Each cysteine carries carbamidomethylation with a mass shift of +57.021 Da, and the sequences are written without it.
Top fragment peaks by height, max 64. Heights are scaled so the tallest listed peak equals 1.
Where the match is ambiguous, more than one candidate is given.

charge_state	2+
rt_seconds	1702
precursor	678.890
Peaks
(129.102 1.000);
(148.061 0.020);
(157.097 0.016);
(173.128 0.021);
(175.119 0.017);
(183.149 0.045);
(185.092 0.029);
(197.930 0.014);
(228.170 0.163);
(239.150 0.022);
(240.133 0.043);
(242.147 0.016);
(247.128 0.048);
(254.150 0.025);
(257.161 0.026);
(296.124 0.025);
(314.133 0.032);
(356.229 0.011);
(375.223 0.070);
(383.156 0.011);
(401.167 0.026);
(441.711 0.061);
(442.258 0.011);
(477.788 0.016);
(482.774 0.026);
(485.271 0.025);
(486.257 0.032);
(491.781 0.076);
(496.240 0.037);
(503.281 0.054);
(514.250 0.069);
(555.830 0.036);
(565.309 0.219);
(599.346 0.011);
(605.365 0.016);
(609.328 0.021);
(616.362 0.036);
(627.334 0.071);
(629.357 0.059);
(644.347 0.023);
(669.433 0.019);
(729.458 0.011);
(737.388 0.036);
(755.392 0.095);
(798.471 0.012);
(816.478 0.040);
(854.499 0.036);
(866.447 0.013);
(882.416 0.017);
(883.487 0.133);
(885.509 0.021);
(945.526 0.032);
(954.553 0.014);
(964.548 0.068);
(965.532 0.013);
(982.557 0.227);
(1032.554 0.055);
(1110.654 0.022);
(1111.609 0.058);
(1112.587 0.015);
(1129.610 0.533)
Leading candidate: VKPSESLIQKVE - 99%
Modifications: none | Molecular formula: C60H105N15O20 | From protein: Rhodanese domain-containing protein (SMACR_07393, A0A8S8ZGU9) | Taxon: Sordaria macrospora | Precursor neutral mass: 1355.765 Da | Order not fixed by the main ion series: none
Fragment matches:
ion	m/z
y1	148.061
PS-CO internal	157.097
PS internal	185.092
b2	228.170
y2	247.128
QK internal	257.161
PSE-H2O internal	296.124
PSE internal	314.133
QKV internal	356.229
y3	375.223
PSES internal	401.167
b9-H2O++	482.774
y4-H2O	485.271
y4-NH3	486.257
b9++	491.781
y4	503.281
PSESL internal	514.250
b10++	555.830
y10++	565.309
y5-NH3	599.346
b11++	605.365
y5	616.362
PSESLI internal	627.334
y11++	629.357
y6	729.458
y7-H2O	798.471
y7	816.478
b8	854.499
y8	945.526
b9-H2O	964.548
b9-NH3	965.532
b9	982.557
y9	1032.554
b10	1110.654
y10-H2O	1111.609
y10-NH3	1112.587
y10	1129.610

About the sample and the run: The sample was taken from Sordaria macrospora. Experimental condition: strain: R19027 (wild type); genotype: wild type; genome: PRJNA391581; material: mycelium; time: 7 days; medium: BMM liquid medium; method: trypsin digestion, pH 8. Proteins were digested with trypsin.